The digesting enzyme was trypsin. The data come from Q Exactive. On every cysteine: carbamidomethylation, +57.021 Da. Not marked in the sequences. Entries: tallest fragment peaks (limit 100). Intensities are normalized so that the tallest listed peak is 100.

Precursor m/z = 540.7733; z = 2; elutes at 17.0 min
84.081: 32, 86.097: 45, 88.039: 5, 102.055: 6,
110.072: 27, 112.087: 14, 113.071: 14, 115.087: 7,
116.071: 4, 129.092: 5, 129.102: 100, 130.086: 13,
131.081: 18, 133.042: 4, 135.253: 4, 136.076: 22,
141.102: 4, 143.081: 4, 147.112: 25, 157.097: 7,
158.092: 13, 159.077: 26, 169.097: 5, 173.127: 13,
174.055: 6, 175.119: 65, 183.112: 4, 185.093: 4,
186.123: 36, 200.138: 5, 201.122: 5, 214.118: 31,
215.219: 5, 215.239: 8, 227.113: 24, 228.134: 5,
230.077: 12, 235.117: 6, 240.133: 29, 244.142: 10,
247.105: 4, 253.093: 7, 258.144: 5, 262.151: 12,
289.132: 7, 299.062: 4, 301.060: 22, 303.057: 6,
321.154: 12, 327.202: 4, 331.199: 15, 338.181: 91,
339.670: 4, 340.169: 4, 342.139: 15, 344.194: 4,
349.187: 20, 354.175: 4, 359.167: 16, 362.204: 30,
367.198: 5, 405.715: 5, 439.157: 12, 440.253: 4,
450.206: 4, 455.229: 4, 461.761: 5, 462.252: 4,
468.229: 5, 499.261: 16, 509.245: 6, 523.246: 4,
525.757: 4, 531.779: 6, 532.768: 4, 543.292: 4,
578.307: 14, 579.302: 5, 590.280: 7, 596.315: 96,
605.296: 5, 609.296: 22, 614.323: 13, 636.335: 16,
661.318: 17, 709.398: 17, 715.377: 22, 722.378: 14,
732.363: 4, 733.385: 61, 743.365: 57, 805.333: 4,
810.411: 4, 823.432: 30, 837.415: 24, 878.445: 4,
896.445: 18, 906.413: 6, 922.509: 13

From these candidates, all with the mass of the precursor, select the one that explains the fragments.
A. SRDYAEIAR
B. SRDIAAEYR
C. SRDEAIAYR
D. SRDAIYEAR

Answer B: SRDIAAEYR. Ion types: b and y; matched: 5 for A, 10 for B, 7 for C and 6 for D.

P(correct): 0.99
Ion assignments: 86.10: L/I immonium, 88.04: D immonium, 102.06: E immonium, 112.09: R-NH3 immonium, 136.08: Y immonium, 158.09: y(1)-NH3, 175.12: y(1), 227.11: b(2)-NH3, 244.14: b(2), 321.15: y(2)-NH3, 338.18: y(2), 342.14: b(3)-NH3, 359.17: b(3), 450.21: y(3)-NH3, 455.23: b(4)-NH3, 531.78: precursor-H2O(2+), 543.29: b(5), 596.32: b(6)-H2O, 609.30: y(5), 614.32: b(6), 715.38: a(7), 722.38: y(6), 743.37: b(7), 837.42: y(7)
Likely interfering peptide: GTVNLPHGTGK, 2+, precursor 540.79. Ions: 147.11: y(1), 159.08: b(2), 258.14: b(3), 362.20: y(4), 499.26: y(5), 709.40: y(7), 922.51: y(9)